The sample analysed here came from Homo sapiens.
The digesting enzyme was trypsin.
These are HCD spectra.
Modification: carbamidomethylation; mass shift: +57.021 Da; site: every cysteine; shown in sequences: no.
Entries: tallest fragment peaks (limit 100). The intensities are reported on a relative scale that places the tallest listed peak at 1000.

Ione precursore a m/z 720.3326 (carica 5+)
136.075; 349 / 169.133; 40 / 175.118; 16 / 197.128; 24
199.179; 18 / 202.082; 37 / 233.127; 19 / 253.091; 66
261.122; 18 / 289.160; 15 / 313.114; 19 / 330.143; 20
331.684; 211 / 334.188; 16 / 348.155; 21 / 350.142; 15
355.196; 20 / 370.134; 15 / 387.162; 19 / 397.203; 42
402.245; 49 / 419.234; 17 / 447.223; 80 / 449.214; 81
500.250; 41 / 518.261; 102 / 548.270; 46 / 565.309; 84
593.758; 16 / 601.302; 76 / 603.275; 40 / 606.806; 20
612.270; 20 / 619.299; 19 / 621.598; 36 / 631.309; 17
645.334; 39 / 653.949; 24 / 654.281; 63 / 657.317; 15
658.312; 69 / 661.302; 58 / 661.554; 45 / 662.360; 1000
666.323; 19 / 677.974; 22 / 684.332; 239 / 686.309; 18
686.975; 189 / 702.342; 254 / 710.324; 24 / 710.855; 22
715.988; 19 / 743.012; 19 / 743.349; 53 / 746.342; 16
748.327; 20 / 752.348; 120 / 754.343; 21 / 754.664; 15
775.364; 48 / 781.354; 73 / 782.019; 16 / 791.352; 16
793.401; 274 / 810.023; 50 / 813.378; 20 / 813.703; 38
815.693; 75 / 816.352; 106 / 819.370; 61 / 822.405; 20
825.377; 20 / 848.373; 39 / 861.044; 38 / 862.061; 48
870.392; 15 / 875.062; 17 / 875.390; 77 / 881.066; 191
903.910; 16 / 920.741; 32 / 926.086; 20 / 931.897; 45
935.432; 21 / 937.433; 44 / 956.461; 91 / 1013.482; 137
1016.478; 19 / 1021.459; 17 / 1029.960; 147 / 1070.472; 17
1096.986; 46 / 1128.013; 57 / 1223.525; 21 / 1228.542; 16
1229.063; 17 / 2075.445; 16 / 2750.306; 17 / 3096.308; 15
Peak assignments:
Imm-Y 136.075
a2 169.133
y1 175.118
b2 197.128
int. SN 202.082
int. PY-CO 233.127
int. HD 253.091
int. PY 261.122
y2 289.160
y5^2 331.684
b3 334.188
int. PHD 350.142
int. RDD 387.162
y6^2 397.203
y3 402.245
b4 449.214
b14^3 548.270
y4 565.309
b6 645.334
y5 662.360
b18^3 686.975
b20^3 752.348
b21^3 781.354
y6 793.401
b14-NH3^2 813.378
b22^3 819.370
b23^3 862.061
b24^3 881.066
b25^3 935.432
y7 956.461
y8 1013.482
b18-NH3^2 1021.459
b18^2 1029.960
b20^2 1128.013
b22^2 1228.542
Putative IDs:
#1 VPHDPVALEEHFRDDDEGPVSNQGYMPYLNR picked at isotope +1: 0.50
#2 VPHDPVALEEHFRDDDEGPVSN(+0.98)QGYMPYLNR: 0.25
#3 VPHDPVALEEHFRDDDEGPVSNQ(+0.98)GYMPYLNR: 0.15
Source protein: Switch-associated protein 70 (SWAP70, Q9UH65)